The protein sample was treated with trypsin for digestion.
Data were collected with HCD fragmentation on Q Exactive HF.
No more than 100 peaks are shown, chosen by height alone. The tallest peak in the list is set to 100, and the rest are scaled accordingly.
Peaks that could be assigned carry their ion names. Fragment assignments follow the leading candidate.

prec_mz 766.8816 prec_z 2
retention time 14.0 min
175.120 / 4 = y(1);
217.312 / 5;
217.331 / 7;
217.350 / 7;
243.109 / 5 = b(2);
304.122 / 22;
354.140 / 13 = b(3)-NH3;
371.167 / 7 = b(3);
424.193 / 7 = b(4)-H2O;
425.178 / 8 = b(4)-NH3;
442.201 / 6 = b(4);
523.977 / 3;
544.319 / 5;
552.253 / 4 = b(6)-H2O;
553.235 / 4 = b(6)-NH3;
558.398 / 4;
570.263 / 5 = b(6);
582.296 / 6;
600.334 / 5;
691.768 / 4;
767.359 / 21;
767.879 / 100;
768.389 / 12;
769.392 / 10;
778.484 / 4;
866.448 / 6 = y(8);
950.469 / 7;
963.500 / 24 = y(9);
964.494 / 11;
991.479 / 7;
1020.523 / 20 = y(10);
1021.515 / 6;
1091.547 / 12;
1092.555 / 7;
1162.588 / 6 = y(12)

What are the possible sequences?
QNQAAGPPPPNQASR (99%)

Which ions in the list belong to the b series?
b2, b3, b4 and b6.